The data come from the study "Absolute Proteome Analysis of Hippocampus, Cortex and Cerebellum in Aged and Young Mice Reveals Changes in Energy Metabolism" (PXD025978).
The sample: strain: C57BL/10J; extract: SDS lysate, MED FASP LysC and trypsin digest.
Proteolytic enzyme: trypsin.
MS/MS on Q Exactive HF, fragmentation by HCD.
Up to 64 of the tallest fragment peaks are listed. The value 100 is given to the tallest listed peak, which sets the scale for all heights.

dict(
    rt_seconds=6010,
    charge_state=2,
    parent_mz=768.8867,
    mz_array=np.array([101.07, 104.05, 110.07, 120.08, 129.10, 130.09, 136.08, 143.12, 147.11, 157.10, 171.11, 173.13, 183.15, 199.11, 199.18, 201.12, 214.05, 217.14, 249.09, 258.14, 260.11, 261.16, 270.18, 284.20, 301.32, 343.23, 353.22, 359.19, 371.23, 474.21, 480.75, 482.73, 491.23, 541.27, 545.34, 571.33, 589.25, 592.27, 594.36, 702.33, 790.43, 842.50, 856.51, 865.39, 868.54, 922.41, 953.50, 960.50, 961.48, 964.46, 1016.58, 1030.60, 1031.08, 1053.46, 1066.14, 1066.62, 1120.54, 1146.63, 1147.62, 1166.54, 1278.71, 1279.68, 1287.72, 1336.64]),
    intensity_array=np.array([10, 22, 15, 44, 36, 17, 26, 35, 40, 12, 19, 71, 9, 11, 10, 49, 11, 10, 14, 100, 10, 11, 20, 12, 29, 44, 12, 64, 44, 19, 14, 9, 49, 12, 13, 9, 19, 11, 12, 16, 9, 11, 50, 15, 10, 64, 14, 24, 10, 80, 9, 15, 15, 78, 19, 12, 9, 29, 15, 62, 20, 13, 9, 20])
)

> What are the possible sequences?
1) SLGIIMGYIDDPDK - confident, 99%

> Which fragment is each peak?
immonium M (104.05); y1-H2O (129.10); y1-NH3 (130.09); immonium Y (136.08); LG-CO internal (143.12); y1 (147.11); LG internal (171.11); a2 (173.13); b2 (201.12); b3 (258.14); LGI internal (284.20); a4 (343.23); b4-H2O (353.22); y3 (359.19); b4 (371.23); y5 (589.25); y6 (702.33); y7 (865.39); y8 (922.41); y9 (1053.46); y10 (1166.54); y12 (1336.64)

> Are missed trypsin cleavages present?
No missed sites.

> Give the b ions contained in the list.
b2, b3 and b4.

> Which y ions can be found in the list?
y1, y3, y5, y6, y7, y8, y9, y10 and y12.